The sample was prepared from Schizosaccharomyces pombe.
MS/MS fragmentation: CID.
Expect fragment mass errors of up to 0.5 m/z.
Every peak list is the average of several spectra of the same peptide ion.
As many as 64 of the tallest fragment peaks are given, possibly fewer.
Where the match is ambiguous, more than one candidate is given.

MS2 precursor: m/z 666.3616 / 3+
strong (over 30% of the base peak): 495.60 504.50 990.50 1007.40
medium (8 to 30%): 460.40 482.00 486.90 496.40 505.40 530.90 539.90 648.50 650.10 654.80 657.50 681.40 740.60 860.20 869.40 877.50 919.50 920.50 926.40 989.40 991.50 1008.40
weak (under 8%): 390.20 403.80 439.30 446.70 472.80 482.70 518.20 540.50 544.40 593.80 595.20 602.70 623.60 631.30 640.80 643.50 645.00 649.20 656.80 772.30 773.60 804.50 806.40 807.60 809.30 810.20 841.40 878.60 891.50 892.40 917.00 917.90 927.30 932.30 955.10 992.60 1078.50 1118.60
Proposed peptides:
1. SLLHLLEIAPTQYQENK (confidence 99%)
Calculated monoisotopic mass: 1996.0629 Da
Share of listed intensity explained: 69%
Organism: Schizosaccharomyces pombe
Fragment ions: 390.20 -> y(3); 518.20 -> y(4); 681.40 -> y(5); 809.30 -> y(6); 1007.40 -> y(8); 504.50 -> y(8)++; 1078.50 -> y(9); 539.90 -> y(9)++; 806.40 -> b(7); 919.50 -> b(8); 460.40 -> b(8)++; 990.50 -> b(9); 495.60 -> b(9)++; 544.40 -> b(10)++; 740.60 -> b(13)++; 804.50 -> b(14)++; 869.40 -> b(15)++; 926.40 -> b(16)++; 892.40 -> y(7)-H2O; 989.40 -> y(8)-H2O; 530.90 -> y(9)-H2O++; 486.90 -> b(9)-H2O++; 650.10 -> b(12)-H2O++; 807.60 -> b(7) iso1; 920.50 -> b(8) iso1; 991.50 -> b(9) iso1; 1008.40 -> y(8) iso1